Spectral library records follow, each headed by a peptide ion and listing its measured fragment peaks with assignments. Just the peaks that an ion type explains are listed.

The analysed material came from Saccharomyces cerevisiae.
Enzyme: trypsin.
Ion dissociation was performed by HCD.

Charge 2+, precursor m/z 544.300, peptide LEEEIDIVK
102.055 23 Imm-E
129.103 38 y1-H2O
130.087 21 y1-NH3
147.114 28 y1
215.140 100 a2
243.135 36 b2
246.183 19 y2
474.295 12 y4
483.208 10 b4-H2O
587.382 14 y5
716.424 12 y6
845.470 37 y7
974.503 22 y8
Assignment confidence: very high, 99%

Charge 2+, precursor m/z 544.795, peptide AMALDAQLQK
101.072 25 Imm-Q
104.053 39 Imm-M
129.103 53 y1-H2O
130.087 23 y1-NH3
147.114 48 y1
175.091 100 a2
203.086 77 b2
258.146 17 y2-NH3
274.123 24 b3
315.134 13 DAQ internal
388.257 16 y3
428.218 15 LDAQ internal
516.319 13 y4
587.352 13 y5
702.384 38 y6
815.470 26 y7
886.498 44 y8
Assignment confidence: very high, 99%